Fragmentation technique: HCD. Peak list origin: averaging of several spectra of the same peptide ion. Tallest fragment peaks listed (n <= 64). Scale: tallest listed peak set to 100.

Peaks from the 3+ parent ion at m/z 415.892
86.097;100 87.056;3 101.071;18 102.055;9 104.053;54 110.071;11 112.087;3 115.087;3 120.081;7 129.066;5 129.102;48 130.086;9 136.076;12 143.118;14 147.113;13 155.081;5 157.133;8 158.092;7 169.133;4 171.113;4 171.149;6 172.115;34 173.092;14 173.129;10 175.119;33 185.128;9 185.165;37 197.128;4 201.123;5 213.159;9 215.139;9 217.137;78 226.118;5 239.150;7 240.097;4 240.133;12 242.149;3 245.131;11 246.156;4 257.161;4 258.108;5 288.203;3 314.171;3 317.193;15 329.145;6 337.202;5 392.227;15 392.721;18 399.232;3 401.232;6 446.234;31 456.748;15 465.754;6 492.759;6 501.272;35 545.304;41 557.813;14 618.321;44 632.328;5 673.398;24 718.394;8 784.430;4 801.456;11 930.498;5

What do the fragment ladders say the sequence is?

Precursor m/z 415.892 at 3+ works out to 1244.654 Da neutral mass.

y series, reading in from the C-terminus, initial value water plus a proton (19.018):
y1 175.119: +156.101 = R
y2 246.156: +71.037 = A
y3 317.193: +71.037 = A
y4 446.234: +129.041 = E
y5 545.304: +99.070 = V
y6 673.398: +128.094 = K
y7 801.456: +128.058 = Q
y8 930.498: +129.042 = E
Delta (MH+ - last y): 315.16 = residues not identified by this step

Putting the steps together: [315.16]EQKVEAAR. This is not a full sequence.

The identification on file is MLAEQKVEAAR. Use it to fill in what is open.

MLA weighs 315.162, for the gap of 315.16.
Calculated mass 1244.655 Da; observed 1244.654 Da.

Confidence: 0.99
Explained peaks: 175.12: y1, 246.16: y2, 317.19: y3, 446.23: y4, 545.30: y5, 673.40: y6, 337.20: y6^2, 801.46: y7, 401.23: y7^2, 930.50: y8, 465.75: y8^2, 501.27: y9^2, 557.81: y10^2, 245.13: b2, 158.09: y1-17, 784.43: y7-17, 392.23: y7-18^2, 392.72: y7-17^2, 456.75: y8-18^2, 492.76: y9-17^2, 217.14: a2, 157.13: internal LA-28, 185.13: internal LA, 240.10: internal EQ-18, 257.16: internal QK, 258.11: internal EQ, 314.17: internal LAE, 329.15: internal AEQ, 86.10: immonium L/I, 101.07: immonium Q, 102.06: immonium E, 104.05: immonium M, 112.09: immonium R-17